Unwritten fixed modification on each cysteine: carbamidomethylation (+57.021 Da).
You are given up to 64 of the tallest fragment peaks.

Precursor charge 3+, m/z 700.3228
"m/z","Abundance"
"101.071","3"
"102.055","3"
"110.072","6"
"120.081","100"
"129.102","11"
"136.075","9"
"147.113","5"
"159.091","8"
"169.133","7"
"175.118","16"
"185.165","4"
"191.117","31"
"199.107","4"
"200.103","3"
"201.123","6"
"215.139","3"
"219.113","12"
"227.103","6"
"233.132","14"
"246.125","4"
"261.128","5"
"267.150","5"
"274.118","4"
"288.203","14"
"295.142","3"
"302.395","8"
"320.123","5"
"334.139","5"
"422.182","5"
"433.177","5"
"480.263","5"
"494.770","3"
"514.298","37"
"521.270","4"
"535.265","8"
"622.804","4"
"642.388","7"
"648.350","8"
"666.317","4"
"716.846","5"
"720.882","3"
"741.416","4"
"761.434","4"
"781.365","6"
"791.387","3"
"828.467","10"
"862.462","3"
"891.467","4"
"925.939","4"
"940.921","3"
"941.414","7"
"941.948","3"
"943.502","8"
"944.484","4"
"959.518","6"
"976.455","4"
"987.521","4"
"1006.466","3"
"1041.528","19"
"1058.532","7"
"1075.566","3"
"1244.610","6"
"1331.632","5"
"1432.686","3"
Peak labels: {"175.118": "y1", "288.203": "y2", "514.298": "y4", "642.388": "y5", "828.467": "y6", "943.502": "y7", "1058.532": "y8", "1244.610": "y9", "622.804": "y9 2+", "1331.632": "y10", "666.317": "y10 2+", "1432.686": "y11", "716.846": "y11 2+", "781.365": "y12 2+", "940.921": "y15 2+", "976.455": "y16 2+", "219.113": "b2", "334.139": "b3", "191.117": "a2", "199.107": "int. PE-CO", "227.103": "int. PE", "246.125": "int. SW-CO", "274.118": "int. SW", "320.123": "int. DGF", "102.055": "imm. E", "120.081": "imm. F", "159.091": "imm. W"}
Match: FADGFETSWDDWKPEIR
Probability: 0.99
Formula: C97H131N23O30
Backbone bonds with an ion: 14 of 16
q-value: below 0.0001

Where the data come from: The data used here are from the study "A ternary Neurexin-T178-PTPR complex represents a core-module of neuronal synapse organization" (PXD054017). Organisms in this study: Mus musculus and Rattus norvegicus. Recorded for this sample: material: brain membrane fraction; treatment: none (input membranes); method: Q Exactive HF-X, HCD top25. Protease for the digest: trypsin. Fragmentation technique: HCD.